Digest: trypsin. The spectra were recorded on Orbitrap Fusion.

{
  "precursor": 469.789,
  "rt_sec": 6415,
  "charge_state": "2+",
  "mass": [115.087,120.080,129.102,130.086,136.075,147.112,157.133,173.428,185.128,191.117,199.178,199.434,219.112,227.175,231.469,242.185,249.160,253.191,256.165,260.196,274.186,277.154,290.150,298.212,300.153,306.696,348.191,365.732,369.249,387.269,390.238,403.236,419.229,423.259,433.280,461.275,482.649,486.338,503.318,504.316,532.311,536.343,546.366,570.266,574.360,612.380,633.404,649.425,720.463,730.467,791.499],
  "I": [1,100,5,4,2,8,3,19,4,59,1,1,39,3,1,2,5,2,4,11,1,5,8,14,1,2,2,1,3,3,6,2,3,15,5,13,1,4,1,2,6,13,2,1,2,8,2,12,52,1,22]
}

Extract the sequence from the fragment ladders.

The precursor has m/z 469.789 and charge 2+, which gives a neutral mass of 937.563 Da.

y ladder (C-terminus first), start = water + proton (19.018):
y1 147.112: +128.094 = K
y2 260.196: +113.084 = L/I
y3 423.259: +163.063 = Y
y4 536.343: +113.084 = L/I
y5 649.425: +113.082 = L/I
y6 720.463: +71.038 = A
y7 791.499: +71.036 = A
How far from the last y ion to MH+? 147.07 = F

Take a proton (1.007) as the start and read the b series from the N-terminus:
b2 219.112: +218.105 = maybe A + F; order not shown
b3 290.150: +71.038 = A
b4 403.236: +113.086 = L/I

The spectrum matches FAALLYIK, whose calculated mass is 937.564 Da. The ladders do not distinguish L from I.

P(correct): 99%
Fragment ions:
* 120.080 = F immonium
* 129.102 = y1-H2O
* 130.086 = y1-NH3
* 136.075 = Y immonium
* 147.112 = y1
* 157.133 = int(AL-CO)
* 185.128 = int(AL)
* 191.117 = a2
* 199.178 = int(LL-CO)
* 219.112 = b2
* 227.175 = int(LL)
* 242.185 = y2-H2O
* 249.160 = int(LY-CO)
* 256.165 = int(AAL)
* 260.196 = y2
* 277.154 = int(LY)
* 290.150 = b3
* 298.212 = int(ALL)
* 369.249 = int(AALL)
* 390.238 = int(LLY)
* 403.236 = b4
* 423.259 = y3
* 461.275 = p-NH3^2
* 503.318 = int(LLYI)
* 536.343 = y4
* 649.425 = y5
* 720.463 = y6
* 791.499 = y7